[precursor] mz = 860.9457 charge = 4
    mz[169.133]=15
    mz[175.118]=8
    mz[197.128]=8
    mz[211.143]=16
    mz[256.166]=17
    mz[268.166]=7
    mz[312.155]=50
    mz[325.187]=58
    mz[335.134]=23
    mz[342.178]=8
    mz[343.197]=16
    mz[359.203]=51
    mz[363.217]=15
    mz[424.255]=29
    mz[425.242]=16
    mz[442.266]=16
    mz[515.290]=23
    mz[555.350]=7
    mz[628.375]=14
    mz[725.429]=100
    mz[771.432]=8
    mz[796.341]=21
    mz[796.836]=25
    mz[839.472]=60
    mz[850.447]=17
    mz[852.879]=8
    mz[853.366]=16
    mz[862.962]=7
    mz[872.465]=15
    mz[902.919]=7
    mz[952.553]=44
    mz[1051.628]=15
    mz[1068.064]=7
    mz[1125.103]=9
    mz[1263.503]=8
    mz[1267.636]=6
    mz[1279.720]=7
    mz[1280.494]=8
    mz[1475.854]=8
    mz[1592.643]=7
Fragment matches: y1 at 175.118, y3 at 359.203, y5 at 515.290, y6 at 628.375, y7 at 725.429, y7++ at 363.217, y8 at 839.472, y9 at 952.553, y10 at 1051.628, y12 at 1279.720, y14 at 1475.854, b3 at 256.166, b4 at 343.197, b5 at 442.266, b6 at 555.350, y3-NH3 at 342.178, b4-H2O at 325.187, b5-H2O at 424.255, internal PV-CO at 169.133, internal PV at 197.128, internal PL at 211.143, internal PLG at 268.166, internal PVD at 312.155
Possible identities:
1. GVVSVIMPVEDM[Oxidation]PHDANGTPVDIVLNPLGVPSR, 50%
2. GVVSVIM[Oxidation]PVEDMPHDANGTPVDIVLNPLGVPSR, 40%
The site of the modification is ambiguous.

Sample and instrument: The sample was taken from Pseudomonas aeruginosa PAO1. Recorded for this sample: material: cells; medium: M9 minimal medium; time: 16 h (mid-log phase). Proteins were proteolysed with trypsin. Measurements were performed with Q Exactive as the instrument.